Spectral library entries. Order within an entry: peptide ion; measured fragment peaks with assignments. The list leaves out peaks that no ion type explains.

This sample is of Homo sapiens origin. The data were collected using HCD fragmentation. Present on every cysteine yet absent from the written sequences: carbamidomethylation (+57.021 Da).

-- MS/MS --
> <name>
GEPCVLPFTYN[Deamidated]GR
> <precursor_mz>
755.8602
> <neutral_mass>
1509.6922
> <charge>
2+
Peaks
120.0820=14.3 immonium F
136.0769=19.4 immonium Y
175.1205=13.0 y(1)
232.1423=51.6 y(2)
357.1618=45.1 internal PCV
470.2467=12.0 internal PCVL
543.2280=7.0 b(5)
855.4048=100.0 y(7)
968.4927=36.8 y(8)
1067.5601=16.6 y(9)
1227.5879=8.4 y(10)
ID confidence: 0.99

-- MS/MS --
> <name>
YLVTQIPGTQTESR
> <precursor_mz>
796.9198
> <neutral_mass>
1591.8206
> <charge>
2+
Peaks
136.0762=4.9 immonium Y
201.1240=2.3 internal VT
230.1141=7.7 internal TQ
249.1606=13.0 a(2)
262.1514=2.9 y(2)
277.1555=20.0 b(2)
311.1722=3.8 internal VTQ-18
329.1828=4.2 internal VTQ
343.1984=2.8 internal TQI
376.2245=4.6 b(3)
438.2147=2.2 y(8)(2+)
442.2687=2.7 internal LVTQ
459.2602=3.1 b(4)-18
477.2747=2.3 b(4)
492.2434=1.4 y(4)
587.3237=3.5 b(5)-18
588.3091=2.3 b(5)-17
605.3318=6.6 b(5)
700.4026=2.6 b(6)-18
701.3959=2.1 b(6)-17
718.4165=3.6 b(6)
778.3701=3.4 y(7)
857.4153=2.0 y(8)-18
858.3987=3.2 y(8)-17
875.4236=100.0 y(8)
988.5065=14.9 y(9)
1099.5381=1.8 y(10)-17
1116.5691=6.1 y(10)
1217.6139=12.1 y(11)
1316.6835=4.1 y(12)
ID confidence: 0.99